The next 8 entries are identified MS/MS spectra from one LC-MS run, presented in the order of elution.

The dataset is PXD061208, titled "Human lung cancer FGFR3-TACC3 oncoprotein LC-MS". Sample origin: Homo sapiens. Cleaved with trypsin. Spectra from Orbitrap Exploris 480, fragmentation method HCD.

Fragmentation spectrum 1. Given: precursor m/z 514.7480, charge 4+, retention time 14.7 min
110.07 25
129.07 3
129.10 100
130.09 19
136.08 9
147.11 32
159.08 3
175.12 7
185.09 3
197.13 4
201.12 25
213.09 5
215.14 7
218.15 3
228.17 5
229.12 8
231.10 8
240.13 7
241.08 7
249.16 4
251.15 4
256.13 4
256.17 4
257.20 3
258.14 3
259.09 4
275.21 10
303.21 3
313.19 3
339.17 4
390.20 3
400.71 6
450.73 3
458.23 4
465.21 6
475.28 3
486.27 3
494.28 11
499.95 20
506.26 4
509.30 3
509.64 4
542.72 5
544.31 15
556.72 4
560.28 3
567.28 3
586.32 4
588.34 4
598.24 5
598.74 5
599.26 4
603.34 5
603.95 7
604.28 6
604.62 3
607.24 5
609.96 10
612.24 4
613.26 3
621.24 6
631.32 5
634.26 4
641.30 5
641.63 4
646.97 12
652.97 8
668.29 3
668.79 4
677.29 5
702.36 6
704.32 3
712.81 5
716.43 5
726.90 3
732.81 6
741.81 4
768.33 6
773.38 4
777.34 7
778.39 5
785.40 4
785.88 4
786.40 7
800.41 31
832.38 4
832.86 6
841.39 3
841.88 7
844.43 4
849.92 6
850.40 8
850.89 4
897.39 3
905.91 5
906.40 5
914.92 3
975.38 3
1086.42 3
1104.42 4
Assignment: VEEEEERC[+71.0371]QHLQAEKK (90%)
Measured neutral mass: 2054.963 Da
Marked peaks:
| m/z | ion |
|---|---|
| 147.11 | y1 |
| 275.21 | y2 |
| 475.28 | y4 |
| 603.34 | y5 |
| 716.43 | y6 |
| 785.40 | y12(2+) |
| 849.92 | y13(2+) |
| 609.96 | y14(3+) |
| 652.97 | y15(3+) |
| 229.12 | b2 |
| 129.10 | y1-18 |
| 130.09 | y1-17 |
| 257.20 | y2-18 |
| 586.32 | y5-17 |
| 841.39 | y13-17(2+) |
| 905.91 | y14-17(2+) |
| 598.24 | b5-18 |
| 201.12 | a2 |
| 313.19 | internal-LQA |
| 110.07 | Imm-H |

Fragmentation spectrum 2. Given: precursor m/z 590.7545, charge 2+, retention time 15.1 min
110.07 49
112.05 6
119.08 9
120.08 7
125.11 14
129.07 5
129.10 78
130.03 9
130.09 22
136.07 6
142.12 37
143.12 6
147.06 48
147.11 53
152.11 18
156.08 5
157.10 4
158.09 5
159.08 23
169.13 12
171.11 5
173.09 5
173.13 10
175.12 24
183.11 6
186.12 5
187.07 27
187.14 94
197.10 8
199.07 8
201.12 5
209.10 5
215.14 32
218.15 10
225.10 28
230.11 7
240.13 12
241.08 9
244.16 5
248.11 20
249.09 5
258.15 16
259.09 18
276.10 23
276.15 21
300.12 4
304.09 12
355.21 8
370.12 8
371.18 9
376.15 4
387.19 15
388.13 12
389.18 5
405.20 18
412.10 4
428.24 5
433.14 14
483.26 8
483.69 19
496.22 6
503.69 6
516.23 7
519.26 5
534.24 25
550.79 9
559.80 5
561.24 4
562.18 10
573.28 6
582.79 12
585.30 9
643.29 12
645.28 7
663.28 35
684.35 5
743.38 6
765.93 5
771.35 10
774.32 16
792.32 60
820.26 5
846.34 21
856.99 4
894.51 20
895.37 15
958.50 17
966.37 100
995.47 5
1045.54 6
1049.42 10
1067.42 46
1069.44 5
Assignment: LTC[+71.0371]EEEEEK (90%)
Measured neutral mass: 1179.494 Da
Marked peaks:
| m/z | ion |
|---|---|
| 147.11 | y1 |
| 276.15 | y2 |
| 405.20 | y3 |
| 534.24 | y4 |
| 663.28 | y5 |
| 792.32 | y6 |
| 966.37 | y7 |
| 483.69 | y7(2+) |
| 1067.42 | y8 |
| 215.14 | b2 |
| 389.18 | b3 |
| 129.10 | y1-18 |
| 130.09 | y1-17 |
| 258.15 | y2-18 |
| 387.19 | y3-18 |
| 516.23 | y4-18 |
| 774.32 | y6-18 |
| 1049.42 | y8-18 |
| 371.18 | b3-18 |
| 187.14 | a2 |
| 241.08 | internal-EE-18 |
| 248.11 | internal-TC[+71.0371]-28 |
| 259.09 | internal-EE |
| 276.10 | internal-TC[+71.0371] |
| 304.09 | internal-C[+71.0371]E |
| 370.12 | internal-EEE-18 |
| 388.13 | internal-EEE |
| 433.14 | internal-C[+71.0371]EE |
| 562.18 | internal-C[+71.0371]EEE |

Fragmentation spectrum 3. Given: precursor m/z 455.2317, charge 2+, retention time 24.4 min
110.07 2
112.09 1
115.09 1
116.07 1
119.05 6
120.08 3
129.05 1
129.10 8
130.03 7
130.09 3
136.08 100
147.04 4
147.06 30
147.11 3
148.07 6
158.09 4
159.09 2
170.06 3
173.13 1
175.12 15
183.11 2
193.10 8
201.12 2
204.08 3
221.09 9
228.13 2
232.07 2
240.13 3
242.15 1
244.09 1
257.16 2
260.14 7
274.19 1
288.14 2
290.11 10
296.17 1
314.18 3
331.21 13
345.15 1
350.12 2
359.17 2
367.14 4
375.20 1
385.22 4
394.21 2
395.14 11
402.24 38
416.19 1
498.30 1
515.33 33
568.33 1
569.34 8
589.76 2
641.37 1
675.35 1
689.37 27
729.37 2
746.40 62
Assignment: YGC[+71.0371]LAGVR (90%)
Measured neutral mass: 908.449 Da
Marked peaks:
| m/z | ion |
|---|---|
| 175.12 | y1 |
| 274.19 | y2 |
| 331.21 | y3 |
| 402.24 | y4 |
| 515.33 | y5 |
| 689.37 | y6 |
| 746.40 | y7 |
| 221.09 | b2 |
| 395.14 | b3 |
| 158.09 | y1-17 |
| 257.16 | y2-17 |
| 314.18 | y3-17 |
| 385.22 | y4-17 |
| 498.30 | y5-17 |
| 729.37 | y7-17 |
| 193.10 | a2 |
| 367.14 | a3 |
| 204.08 | internal-GC[+71.0371]-28 |
| 228.13 | internal-AGV |
| 232.07 | internal-GC[+71.0371] |
| 242.15 | internal-LAG |
| 260.14 | internal-C[+71.0371]L-28 |
| 288.14 | internal-C[+71.0371]L |
| 359.17 | internal-C[+71.0371]LA |
| 416.19 | internal-GC[+71.0371]LA |
| 112.09 | Imm-R-17 |
| 136.08 | Imm-Y |

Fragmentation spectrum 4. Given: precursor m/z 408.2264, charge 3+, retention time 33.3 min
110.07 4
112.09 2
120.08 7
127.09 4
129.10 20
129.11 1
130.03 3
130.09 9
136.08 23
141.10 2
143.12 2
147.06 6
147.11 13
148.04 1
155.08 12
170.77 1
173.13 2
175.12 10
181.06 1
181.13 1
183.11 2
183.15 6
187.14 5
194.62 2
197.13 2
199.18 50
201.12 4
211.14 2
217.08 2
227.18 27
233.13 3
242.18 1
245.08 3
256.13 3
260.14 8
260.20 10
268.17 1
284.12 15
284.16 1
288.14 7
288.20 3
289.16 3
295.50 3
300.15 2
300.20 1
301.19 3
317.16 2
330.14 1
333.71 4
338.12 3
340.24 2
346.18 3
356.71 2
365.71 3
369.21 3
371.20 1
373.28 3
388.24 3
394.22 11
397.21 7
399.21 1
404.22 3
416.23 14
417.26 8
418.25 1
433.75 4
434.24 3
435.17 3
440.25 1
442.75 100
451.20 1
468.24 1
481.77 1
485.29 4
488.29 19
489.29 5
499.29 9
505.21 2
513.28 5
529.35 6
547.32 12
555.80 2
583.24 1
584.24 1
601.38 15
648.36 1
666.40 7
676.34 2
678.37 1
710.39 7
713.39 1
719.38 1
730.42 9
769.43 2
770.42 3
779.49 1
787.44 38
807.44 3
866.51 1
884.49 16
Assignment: KMGVPYC[+71.0371]IIK (90%)
Measured neutral mass: 1221.657 Da
Marked peaks:
| m/z | ion |
|---|---|
| 147.11 | y1 |
| 260.20 | y2 |
| 373.28 | y3 |
| 187.14 | y3(2+) |
| 547.32 | y4 |
| 710.39 | y5 |
| 807.44 | y6 |
| 404.22 | y6(2+) |
| 260.14 | b2 |
| 317.16 | b3 |
| 416.23 | b4 |
| 513.28 | b5 |
| 129.10 | y1-18 |
| 130.09 | y1-17 |
| 242.18 | y2-18 |
| 399.21 | b4-17 |
| 388.24 | a4 |
| 485.29 | a5 |
| 136.08 | Imm-Y |

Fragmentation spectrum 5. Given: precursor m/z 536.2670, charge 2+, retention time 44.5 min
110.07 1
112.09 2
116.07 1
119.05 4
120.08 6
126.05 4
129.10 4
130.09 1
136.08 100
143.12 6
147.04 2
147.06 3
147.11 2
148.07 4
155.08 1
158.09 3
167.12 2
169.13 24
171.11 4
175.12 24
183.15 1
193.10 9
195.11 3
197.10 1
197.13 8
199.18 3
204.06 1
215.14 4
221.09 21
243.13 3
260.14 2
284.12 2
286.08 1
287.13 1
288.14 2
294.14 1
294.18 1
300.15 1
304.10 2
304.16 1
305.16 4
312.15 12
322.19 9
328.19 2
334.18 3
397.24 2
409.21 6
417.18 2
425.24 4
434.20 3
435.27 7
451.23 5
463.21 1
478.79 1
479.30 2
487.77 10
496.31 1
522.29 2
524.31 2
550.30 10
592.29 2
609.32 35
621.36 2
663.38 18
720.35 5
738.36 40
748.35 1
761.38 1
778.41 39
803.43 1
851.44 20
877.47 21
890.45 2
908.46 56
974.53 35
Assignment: YGLEC[+71.0371]LFR (90%)
Measured neutral mass: 1070.519 Da
Marked peaks:
| m/z | ion |
|---|---|
| 175.12 | y1 |
| 322.19 | y2 |
| 435.27 | y3 |
| 609.32 | y4 |
| 305.16 | y4(2+) |
| 738.36 | y5 |
| 851.44 | y6 |
| 908.46 | y7 |
| 221.09 | b2 |
| 334.18 | b3 |
| 463.21 | b4 |
| 158.09 | y1-17 |
| 592.29 | y4-17 |
| 720.35 | y5-18 |
| 890.45 | y7-18 |
| 193.10 | a2 |
| 143.12 | internal-GL-28 |
| 171.11 | internal-GL |
| 215.14 | internal-LE-28 |
| 243.13 | internal-LE |
| 260.14 | internal-C[+71.0371]L-28 |
| 286.08 | internal-EC[+71.0371]-18 |
| 288.14 | internal-C[+71.0371]L |
| 300.15 | internal-GLE |
| 304.10 | internal-EC[+71.0371] |
| 417.18 | internal-LEC[+71.0371] |
| 112.09 | Imm-R-17 |
| 120.08 | Imm-F |
| 136.08 | Imm-Y |

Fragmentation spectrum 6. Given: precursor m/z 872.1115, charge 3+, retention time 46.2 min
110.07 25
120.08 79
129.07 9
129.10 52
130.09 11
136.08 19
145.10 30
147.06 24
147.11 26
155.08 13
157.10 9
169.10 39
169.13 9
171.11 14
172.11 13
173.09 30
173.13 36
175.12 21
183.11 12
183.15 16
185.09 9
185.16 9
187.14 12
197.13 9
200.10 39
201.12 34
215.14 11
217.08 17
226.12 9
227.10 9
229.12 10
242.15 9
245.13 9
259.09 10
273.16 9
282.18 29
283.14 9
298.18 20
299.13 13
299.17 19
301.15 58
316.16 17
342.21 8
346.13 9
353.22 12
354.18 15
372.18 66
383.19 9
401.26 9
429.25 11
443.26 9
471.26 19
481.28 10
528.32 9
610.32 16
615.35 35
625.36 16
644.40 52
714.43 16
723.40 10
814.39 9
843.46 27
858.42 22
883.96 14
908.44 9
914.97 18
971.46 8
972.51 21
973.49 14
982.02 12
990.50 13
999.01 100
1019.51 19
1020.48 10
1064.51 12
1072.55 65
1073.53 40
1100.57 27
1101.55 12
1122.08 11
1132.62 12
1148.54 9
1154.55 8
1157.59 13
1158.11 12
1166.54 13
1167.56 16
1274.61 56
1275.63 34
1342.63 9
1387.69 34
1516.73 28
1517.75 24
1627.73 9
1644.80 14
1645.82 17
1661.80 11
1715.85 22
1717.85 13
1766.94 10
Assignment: TAQAVFPAIAQEIC[+71.0371]QEEVSRPAGK (90%)
Measured neutral mass: 2613.313 Da
Marked peaks:
| m/z | ion |
|---|---|
| 147.11 | y1 |
| 528.32 | y5 |
| 615.35 | y6 |
| 714.43 | y7 |
| 843.46 | y8 |
| 972.51 | y9 |
| 1100.57 | y10 |
| 1274.61 | y11 |
| 1387.69 | y12 |
| 1516.73 | y13 |
| 1644.80 | y14 |
| 1715.85 | y15 |
| 858.42 | y15(2+) |
| 914.97 | y16(2+) |
| 999.01 | y18(2+) |
| 1072.55 | y19(2+) |
| 1157.59 | y21(2+) |
| 173.09 | b2 |
| 301.15 | b3 |
| 372.18 | b4 |
| 471.26 | b5 |
| 1122.08 | b20(2+) |
| 129.10 | y1-18 |
| 130.09 | y1-17 |
| 299.17 | y6-18(2+) |
| 814.39 | y14-17(2+) |
| 990.50 | y18-17(2+) |
| 155.08 | b2-18 |
| 283.14 | b3-18 |
| 354.18 | b4-18 |
| 145.10 | a2 |
| 273.16 | a3 |
| 443.26 | a5 |
| 129.07 | internal-AG |
| 169.10 | internal-PA |
| 172.11 | internal-AQ-28 |
| 200.10 | internal-AQ |
| 201.12 | internal-EV-28 |
| 226.12 | internal-PAG |
| 229.12 | internal-EV |
| 245.13 | internal-FP |
| 259.09 | internal-EE |
| 282.18 | internal-PAI |
| 316.16 | internal-FPA |
| 353.22 | internal-PAIA |
| 429.25 | internal-FPAI |
| 610.32 | internal-PAIAQE |
| 120.08 | Imm-F |

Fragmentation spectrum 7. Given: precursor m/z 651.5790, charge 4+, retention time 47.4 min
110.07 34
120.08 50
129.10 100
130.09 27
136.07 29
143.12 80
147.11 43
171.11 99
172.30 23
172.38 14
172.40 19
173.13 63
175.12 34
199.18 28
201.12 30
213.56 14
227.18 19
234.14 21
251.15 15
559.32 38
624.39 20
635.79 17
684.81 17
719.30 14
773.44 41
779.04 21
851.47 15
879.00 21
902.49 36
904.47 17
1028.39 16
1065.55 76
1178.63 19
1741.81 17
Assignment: VAVAGC[+71.0371]C[+71.0371]HGELDKIYETLALAER (90%)
Measured neutral mass: 2602.287 Da
Marked peaks:
| m/z | ion |
|---|---|
| 175.12 | y1 |
| 559.32 | y5 |
| 773.44 | y7 |
| 902.49 | y8 |
| 1065.55 | y9 |
| 1178.63 | y10 |
| 171.11 | b2 |
| 143.12 | a2 |
| 110.07 | Imm-H |
| 136.07 | Imm-Y |

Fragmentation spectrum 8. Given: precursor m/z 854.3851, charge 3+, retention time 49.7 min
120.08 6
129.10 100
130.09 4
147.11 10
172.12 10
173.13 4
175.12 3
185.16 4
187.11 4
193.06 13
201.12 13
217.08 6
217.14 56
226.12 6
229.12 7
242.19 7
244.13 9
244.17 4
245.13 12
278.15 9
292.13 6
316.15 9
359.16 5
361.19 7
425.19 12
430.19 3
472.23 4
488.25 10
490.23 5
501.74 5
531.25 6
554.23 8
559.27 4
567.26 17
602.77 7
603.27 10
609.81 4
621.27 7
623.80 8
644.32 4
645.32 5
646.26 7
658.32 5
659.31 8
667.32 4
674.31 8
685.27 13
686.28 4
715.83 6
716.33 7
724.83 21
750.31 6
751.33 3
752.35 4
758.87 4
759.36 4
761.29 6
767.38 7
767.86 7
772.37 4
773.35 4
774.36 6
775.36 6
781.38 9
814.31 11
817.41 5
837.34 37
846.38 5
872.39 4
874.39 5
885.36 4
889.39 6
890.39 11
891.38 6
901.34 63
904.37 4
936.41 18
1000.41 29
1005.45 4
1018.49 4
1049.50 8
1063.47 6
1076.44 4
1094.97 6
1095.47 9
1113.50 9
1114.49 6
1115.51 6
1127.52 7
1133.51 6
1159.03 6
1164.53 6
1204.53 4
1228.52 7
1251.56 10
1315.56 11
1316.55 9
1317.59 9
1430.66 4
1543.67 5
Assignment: MLKDDATDKDLSDLVSEMEM[Oxidation]MK (90%); or MLKDDATDKDLSDLVSEMEMM[Oxidation]K (5%)
These differ only in where the modification sits.
Molecular formula: C104H177N25O41S4
Calculated monoisotopic mass: 2560.1417 Da
Backbone bonds with an ion: 20 of 21
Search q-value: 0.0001
Measured neutral mass: 2560.133 Da
Stretches of unproven order: M1-L2
Marked peaks (top candidate):
| m/z | ion |
|---|---|
| 147.11 | y1 |
| 278.15 | y2 |
| 425.19 | y3 |
| 554.23 | y4 |
| 685.27 | y5 |
| 814.31 | y6 |
| 901.34 | y7 |
| 1000.41 | y8 |
| 1113.50 | y9 |
| 1228.52 | y10 |
| 1315.56 | y11 |
| 1543.67 | y13 |
| 1094.97 | y19(2+) |
| 1159.03 | y20(2+) |
| 245.13 | b2 |
| 488.25 | b4 |
| 603.27 | b5 |
| 674.31 | b6 |
| 775.36 | b7 |
| 890.39 | b8 |
| 1018.49 | b9 |
| 1133.51 | b10 |
| 567.26 | b10(2+) |
| 623.80 | b11(2+) |
| 667.32 | b12(2+) |
| 724.83 | b13(2+) |
| 781.38 | b14(2+) |
| 129.10 | y1-18 |
| 130.09 | y1-17 |
| 361.19 | y3-64 |
| 490.23 | y4-64 |
| 750.31 | y6-64 |
| 837.34 | y7-64 |
| 936.41 | y8-64 |
| 1049.50 | y9-64 |
| 1095.47 | y9-18 |
| 1251.56 | y11-64 |
| 872.39 | b8-18 |
| 1115.51 | b10-18 |
| 658.32 | b12-18(2+) |
| 1430.66 | b13-18 |
| 715.83 | b13-18(2+) |
| 772.37 | b14-18(2+) |
| 217.14 | a2 |
| 173.13 | internal-LS-28 |
| 187.11 | internal-VS |
| 201.12 | internal-LS |
| 217.08 | internal-TD |
| 229.12 | internal-DL |
| 242.19 | internal-LK |
| 244.13 | internal-KD |
| 316.15 | internal-DLS |
| 359.16 | internal-KDD |
| 430.19 | internal-KDDA |
| 716.33 | b13-18(2+)+i |